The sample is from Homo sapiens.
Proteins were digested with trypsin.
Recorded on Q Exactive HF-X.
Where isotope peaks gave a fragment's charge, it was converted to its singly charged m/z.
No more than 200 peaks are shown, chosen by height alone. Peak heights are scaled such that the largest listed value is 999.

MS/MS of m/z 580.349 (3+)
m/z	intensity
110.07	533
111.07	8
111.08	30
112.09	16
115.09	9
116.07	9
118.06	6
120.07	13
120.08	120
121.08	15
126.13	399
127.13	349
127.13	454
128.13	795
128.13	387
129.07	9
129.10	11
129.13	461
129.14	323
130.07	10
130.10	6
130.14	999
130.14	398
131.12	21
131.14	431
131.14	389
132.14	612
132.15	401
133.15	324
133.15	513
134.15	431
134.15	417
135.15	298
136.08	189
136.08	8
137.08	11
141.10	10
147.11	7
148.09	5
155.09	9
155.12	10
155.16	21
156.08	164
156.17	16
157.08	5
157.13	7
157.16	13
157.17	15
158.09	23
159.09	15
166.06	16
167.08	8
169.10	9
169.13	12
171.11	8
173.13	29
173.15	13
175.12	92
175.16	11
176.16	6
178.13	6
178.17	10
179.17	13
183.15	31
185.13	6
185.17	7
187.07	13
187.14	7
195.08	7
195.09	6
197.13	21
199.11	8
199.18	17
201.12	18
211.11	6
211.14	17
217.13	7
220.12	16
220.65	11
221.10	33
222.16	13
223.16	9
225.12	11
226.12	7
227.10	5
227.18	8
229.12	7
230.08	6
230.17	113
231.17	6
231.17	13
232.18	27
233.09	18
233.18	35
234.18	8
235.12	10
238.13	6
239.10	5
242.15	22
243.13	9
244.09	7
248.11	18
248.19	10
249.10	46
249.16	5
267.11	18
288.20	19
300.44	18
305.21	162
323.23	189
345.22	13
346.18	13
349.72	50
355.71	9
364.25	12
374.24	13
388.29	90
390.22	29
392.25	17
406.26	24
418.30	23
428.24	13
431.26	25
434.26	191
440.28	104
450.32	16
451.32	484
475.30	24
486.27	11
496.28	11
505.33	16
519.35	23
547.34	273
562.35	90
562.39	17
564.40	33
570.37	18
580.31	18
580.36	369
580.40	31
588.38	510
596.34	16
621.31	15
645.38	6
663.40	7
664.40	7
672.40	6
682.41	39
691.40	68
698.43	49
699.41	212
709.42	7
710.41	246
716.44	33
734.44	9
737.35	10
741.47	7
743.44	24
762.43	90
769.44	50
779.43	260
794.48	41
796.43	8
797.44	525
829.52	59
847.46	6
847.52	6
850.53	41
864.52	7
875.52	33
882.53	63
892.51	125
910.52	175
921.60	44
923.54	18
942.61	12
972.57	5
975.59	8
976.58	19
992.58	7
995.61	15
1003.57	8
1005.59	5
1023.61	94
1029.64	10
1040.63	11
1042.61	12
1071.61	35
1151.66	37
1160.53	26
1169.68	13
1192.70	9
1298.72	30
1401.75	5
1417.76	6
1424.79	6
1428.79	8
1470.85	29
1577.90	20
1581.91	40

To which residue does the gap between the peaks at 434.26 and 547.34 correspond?
The separation is 113.08, consistent with leucine or isoleucine (L/I) at residue mass 113.08.

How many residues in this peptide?
9 residues.

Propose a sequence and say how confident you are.
[TMTpro]-ELYSILQHK[TMTpro]
Estimated confidence: 0.99
Alternatives: -

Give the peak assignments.
110.07: immonium H; 111.08: immonium H+i; 126.13: tag reporter; 127.13: tag reporter; 127.13: tag reporter; 128.13: tag reporter; 128.13: tag reporter; 129.13: tag reporter; 129.14: tag reporter; 130.14: tag reporter; 130.14: tag reporter; 131.14: tag reporter; 131.14: tag reporter; 132.14: tag reporter; 132.15: tag reporter; 133.15: tag reporter; 133.15: tag reporter; 134.15: tag reporter; 134.15: tag reporter; 135.15: tag reporter; 136.08: immonium Y; 137.08: immonium Y+i; 173.13: int SI-CO; 199.18: int IL-CO; 201.12: int SI; 227.18: int IL; 242.15: int LQ; 305.21: intact tag; 406.26: a1; 434.26: b1; 451.32: y1; 519.35: a2; 547.34: b2; 570.37: y2-H2O; 588.38: y2; 682.41: a3; 698.43: y3-H2O; 699.41: y3-NH3; 710.41: b3; 716.44: y3; 769.44: a4; 779.43: b4-H2O; 797.44: b4; 829.52: y4; 882.53: a5; 892.51: b5-H2O; 910.52: b5; 942.61: y5; 995.61: a6; 1005.59: b6-H2O; 1023.61: b6; 1029.64: y6; 1151.66: b7; 1192.70: y7

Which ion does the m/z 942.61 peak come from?
The peak at m/z 942.61 is the ion y5, which here means the last 5 residues (ILQHK), charge 1+.

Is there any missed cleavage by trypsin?
Zero.

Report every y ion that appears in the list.
y1, y2, y3, y4, y5, y6 and y7.

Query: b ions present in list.
b1, b2, b3, b4, b5, b6 and b7.